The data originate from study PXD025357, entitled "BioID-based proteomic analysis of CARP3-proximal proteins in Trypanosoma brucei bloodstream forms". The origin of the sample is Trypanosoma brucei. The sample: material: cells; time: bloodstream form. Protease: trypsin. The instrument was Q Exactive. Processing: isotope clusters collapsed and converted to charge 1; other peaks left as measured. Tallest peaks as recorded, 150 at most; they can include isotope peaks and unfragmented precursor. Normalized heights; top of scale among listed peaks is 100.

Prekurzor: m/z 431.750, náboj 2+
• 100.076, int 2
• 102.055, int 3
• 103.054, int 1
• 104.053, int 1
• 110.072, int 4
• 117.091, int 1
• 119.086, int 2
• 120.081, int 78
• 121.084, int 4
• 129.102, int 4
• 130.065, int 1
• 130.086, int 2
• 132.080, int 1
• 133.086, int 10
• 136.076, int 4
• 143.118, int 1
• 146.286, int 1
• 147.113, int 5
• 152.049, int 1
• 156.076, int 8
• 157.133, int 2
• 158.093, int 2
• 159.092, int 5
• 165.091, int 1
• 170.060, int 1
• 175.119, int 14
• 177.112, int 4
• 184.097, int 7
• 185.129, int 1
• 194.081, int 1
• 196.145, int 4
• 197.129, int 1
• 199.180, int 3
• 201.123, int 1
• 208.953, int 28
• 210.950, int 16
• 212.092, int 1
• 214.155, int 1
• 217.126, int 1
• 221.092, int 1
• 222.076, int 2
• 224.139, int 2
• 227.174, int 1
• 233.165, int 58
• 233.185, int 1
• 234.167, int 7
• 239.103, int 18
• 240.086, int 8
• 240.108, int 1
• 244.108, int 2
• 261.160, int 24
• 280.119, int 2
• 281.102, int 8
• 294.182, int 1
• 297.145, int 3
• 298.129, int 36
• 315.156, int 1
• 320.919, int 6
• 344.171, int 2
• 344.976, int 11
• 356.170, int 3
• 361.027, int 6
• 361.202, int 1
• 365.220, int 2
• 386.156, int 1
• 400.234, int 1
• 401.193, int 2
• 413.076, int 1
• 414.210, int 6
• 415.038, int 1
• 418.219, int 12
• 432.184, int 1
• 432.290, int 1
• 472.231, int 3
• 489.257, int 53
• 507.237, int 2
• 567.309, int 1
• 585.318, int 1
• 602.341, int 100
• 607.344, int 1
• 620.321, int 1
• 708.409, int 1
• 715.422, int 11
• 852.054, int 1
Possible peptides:
1) FLIAGWR, firm, 99%
Molecular formula: C43H63N11O8
Calculated mass: 861.4861 Da
Intensity explained: 61%
Backbone bonds with an ion: 6 of 6
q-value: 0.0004
Measured neutral mass: 861.485 Da
Stretches of unproven order: none
Annotation:
y5+ 602.341
Imm-F 120.081
a2+ 233.165
y4+ 489.257
b2+ 261.160
y1+ 175.119
y3+ 418.219
y6+ 715.422
a2+ 13C 234.167
Imm-W 159.092
Imm-F 13C 121.084
y4-NH3+ 472.231
LI-CO internal 199.180
y1-NH3+ 158.093
y2-NH3+ 344.171
y3-NH3+ 401.193
GW internal 244.108
IA-CO internal 157.133
IA internal 185.129
y5-NH3+ 585.318
LI internal 227.174
y2+ 361.202